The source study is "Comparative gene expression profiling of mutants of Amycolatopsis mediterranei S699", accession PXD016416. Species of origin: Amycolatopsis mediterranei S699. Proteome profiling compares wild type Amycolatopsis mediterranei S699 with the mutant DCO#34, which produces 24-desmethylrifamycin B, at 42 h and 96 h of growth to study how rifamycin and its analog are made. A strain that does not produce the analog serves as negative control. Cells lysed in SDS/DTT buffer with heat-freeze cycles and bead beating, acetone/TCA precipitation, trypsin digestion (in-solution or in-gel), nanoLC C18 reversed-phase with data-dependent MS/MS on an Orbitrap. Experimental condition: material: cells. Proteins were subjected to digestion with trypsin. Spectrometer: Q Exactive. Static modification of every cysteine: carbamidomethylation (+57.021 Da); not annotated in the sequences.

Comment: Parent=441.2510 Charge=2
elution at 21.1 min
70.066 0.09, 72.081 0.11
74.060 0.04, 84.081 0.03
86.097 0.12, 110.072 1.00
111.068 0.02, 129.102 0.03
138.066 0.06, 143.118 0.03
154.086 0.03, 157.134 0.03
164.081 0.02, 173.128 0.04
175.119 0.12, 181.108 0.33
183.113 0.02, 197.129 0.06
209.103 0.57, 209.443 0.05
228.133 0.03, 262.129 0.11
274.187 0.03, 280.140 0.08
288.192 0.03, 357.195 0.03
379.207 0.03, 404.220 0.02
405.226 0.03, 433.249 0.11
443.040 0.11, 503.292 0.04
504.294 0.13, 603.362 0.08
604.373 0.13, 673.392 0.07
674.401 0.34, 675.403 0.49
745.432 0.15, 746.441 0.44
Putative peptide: HAAVVATGR
Reliability: confident
Molecular formula: C37H64N14O11; Explained intensity: 48%; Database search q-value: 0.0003; Species: Amycolatopsis mediterranei; Neutral mass: 880.487 Da
Annotated peaks:
m/z 72.081: imm. V
m/z 74.060: imm. T
m/z 110.072: imm. H
m/z 175.119: y_1
m/z 181.108: a_2
m/z 209.103: b_2
m/z 262.129: b_3-H2O
m/z 280.140: b_3
m/z 379.207: b_4
m/z 404.220: y_4
m/z 503.292: y_5
m/z 673.392: y_7